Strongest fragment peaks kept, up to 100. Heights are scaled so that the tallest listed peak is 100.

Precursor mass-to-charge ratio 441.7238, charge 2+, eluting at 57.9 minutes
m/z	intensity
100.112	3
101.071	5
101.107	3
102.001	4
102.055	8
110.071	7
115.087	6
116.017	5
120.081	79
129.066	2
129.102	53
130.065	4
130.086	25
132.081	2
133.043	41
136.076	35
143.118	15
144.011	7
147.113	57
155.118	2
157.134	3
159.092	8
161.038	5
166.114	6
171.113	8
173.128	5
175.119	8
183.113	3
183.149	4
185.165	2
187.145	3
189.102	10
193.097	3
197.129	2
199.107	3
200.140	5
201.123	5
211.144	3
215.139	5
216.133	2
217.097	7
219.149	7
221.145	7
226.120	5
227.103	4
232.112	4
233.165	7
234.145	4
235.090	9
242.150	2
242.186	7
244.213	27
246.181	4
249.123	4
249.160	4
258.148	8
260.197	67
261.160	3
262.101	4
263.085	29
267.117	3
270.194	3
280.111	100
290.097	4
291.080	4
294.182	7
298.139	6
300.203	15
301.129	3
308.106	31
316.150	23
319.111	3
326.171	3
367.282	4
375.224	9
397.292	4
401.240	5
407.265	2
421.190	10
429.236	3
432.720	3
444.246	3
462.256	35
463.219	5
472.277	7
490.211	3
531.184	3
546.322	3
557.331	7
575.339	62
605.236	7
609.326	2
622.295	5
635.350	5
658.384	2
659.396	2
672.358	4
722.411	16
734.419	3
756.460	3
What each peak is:
101.107: immonium K
120.081: immonium F
129.102: y1-18
130.086: y1-17
133.043: a1
147.113: y1
173.128: internal LS-28
183.113: internal LS-18
201.123: internal LS
233.165: internal FL-28
242.186: y2-18
260.197: y2
261.160: internal FL
280.111: a2
290.097: b2-18
298.139: internal LSD-18
308.106: b2
316.150: internal LSD
375.224: y3
421.190: b3
429.236: internal LSDL
432.720: precursor-18^2
444.246: y4-18
462.256: y4
463.219: internal FLSD
490.211: b4-18
557.331: y5-18
575.339: y5
605.236: b5-18
722.411: y6
Peptide call: C[Carbamidomethyl]FLSDLK - 99%
Modifications: carbamidomethylation on C1 | Molecular formula: C39H63N9O12S | Calculated mass: 881.4317 Da | Precursor mass error: +1.5 ppm | Backbone bonds with an ion: 6 of 6 | Source protein: Coatomer subunit beta' (EHI_004590, A0A8U0WQ02) | Location: 566-572 | Measured neutral mass: 881.433 Da | Residues the ladder does not order: none

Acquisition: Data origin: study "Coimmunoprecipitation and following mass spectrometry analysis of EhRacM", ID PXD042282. The sample comes from Entamoeba histolytica HM-1:IMSS. The sample: strain: HM-1:IMSS; material: trophozoites; genotype: HA-EhRacM overexpression; treatment: DSP crosslinking; medium: BIS medium; extract: anti-HA co-immunoprecipitation eluate. The protein sample was treated with trypsin for digestion. Analysis was carried out on Orbitrap Fusion Lumos.